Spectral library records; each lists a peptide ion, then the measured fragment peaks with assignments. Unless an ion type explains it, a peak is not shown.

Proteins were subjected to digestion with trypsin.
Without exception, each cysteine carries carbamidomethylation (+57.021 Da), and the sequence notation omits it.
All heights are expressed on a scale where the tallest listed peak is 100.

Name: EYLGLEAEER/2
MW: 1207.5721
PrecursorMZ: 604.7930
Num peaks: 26
84.04 12 immonium E-H2O
86.10 100 immonium L/I
102.06 10 a1
136.08 41 immonium Y
143.12 12 internal-LG-CO
171.11 12 internal-LG
175.12 23 y1
215.14 6 internal-LE-CO
243.13 5 internal-LE
249.16 10 internal-YL-CO
265.12 57 a2
275.10 10 b2-H2O
277.15 2 internal-YL
293.11 32 b2
300.15 4 internal-GLE
304.16 14 y2
388.19 17 b3-H2O
433.20 5 y3
445.21 13 b4-H2O
458.74 2 y8++
504.24 22 y4
615.27 5 y5-H2O
633.28 39 y5
746.37 14 y6
803.39 77 y7
916.47 33 y8
Confidence in the match: 99%